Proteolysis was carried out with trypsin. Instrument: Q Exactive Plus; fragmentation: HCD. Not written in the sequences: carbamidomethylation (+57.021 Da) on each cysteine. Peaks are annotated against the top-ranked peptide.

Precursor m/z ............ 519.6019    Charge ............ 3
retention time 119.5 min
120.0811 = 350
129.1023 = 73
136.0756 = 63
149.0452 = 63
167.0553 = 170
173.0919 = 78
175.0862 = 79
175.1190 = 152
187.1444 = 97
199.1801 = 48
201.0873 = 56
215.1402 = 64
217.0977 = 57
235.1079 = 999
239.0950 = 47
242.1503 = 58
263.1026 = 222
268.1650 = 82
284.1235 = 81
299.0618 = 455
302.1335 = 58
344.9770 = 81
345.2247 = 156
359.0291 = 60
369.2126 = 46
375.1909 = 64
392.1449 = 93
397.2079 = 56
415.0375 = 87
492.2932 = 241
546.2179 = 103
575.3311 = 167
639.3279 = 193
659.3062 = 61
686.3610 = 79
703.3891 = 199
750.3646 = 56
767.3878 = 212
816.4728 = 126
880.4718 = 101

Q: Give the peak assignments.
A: [(175.1190, "y1"), (345.2247, "y3"), (492.2932, "y4"), (639.3279, "y5"), (767.3878, "y6"), (880.4718, "y7"), (263.1026, "b2"), (392.1449, "b3"), (575.3311, "y5-CH4SO"), (703.3891, "y6-CH4SO"), (750.3646, "y6-NH3"), (816.4728, "y7-CH4SO"), (546.2179, "b5-H2O"), (659.3062, "b6-H2O"), (235.1079, "a2"), (173.0919, "int. AT"), (187.1444, "int. TL-CO"), (201.0873, "int. EA"), (215.1402, "int. TL"), (242.1503, "int. LQ"), (284.1235, "int. EAT-H2O"), (302.1335, "int. EAT"), (120.0811, "immonium F")]

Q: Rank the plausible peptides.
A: DFEATLLQM(ox)FGLR, probability 0.99

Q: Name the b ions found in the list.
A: b2 and b3.

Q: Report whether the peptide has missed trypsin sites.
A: Count: 0.

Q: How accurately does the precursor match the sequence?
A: The theoretical value, m/z 519.5974, yields a relative error of +8.6 ppm.

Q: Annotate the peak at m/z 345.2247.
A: The peak at m/z 345.2247 belongs to y3, i.e. the last 3 residues (GLR), charge 1+.